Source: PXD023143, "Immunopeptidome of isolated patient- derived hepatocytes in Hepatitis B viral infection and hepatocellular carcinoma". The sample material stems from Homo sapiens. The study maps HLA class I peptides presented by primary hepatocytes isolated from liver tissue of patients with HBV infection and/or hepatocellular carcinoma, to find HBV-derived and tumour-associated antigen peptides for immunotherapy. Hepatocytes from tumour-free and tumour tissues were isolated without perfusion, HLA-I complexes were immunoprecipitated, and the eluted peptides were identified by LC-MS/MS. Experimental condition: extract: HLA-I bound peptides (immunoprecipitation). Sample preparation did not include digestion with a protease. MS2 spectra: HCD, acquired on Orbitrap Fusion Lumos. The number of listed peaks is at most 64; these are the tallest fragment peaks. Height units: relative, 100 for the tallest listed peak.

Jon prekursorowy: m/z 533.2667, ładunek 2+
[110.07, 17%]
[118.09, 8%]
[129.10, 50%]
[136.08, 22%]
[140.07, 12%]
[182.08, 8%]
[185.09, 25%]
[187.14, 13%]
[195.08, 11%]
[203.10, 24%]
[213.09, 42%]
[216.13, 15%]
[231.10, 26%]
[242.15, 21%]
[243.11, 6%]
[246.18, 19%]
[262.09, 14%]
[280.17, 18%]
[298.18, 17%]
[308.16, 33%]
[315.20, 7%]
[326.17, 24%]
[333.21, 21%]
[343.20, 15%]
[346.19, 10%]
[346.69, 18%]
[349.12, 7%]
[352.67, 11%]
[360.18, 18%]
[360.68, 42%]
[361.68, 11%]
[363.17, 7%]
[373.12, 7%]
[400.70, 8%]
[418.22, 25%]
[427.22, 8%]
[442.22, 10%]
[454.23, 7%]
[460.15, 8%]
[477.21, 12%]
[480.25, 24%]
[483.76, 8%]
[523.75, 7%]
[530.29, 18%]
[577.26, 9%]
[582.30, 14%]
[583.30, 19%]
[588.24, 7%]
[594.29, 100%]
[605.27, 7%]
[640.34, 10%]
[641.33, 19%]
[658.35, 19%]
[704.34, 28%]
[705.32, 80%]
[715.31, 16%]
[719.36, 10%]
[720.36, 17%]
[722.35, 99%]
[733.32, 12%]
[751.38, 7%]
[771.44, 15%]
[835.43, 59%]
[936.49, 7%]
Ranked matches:
  ETIQNM[+15.9949]SKV [firm]
Mods: oxidation on M6
Formula: C43H76N12O17S
Mass error: +1.5 ppm
Intensity explained: 63%
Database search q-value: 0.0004
From protein: 26S proteasome non-ATPase regulatory subunit 11 (PSMD11, O00231)
Protein's organism: Homo sapiens
Neutral mass: 1064.519 Da
Fragment ions:
y1+ 118.09
a2+ 203.10
b2-H2O+ 213.09
int. SK 216.13
b2+ 231.10
int. IQ 242.15
int. QN 243.11
y2+ 246.18
int. NM[+15.9949] 262.09
y3-H2O+ 315.20
b3-H2O+ 326.17
y3+ 333.21
int. TIQ 343.20
int. NM[+15.9949]S 349.12
y6-H2O++ 352.67
y6++ 361.68
int. M[+15.9949]SK 363.17
y7++ 418.22
b4-H2O+ 454.23
int. NM[+15.9949]SK 477.21
y4+ 480.25
y5-CH4SO+ 530.29
y5-NH3+ 577.26
y5+ 594.29
y6-CH4SO+ 658.35
y6-H2O+ 704.34
y6-NH3+ 705.32
b6-H2O+ 715.31
y6+ 722.35
b6+ 733.32
y7-CH4SO+ 771.44
y7+ 835.43
y8+ 936.49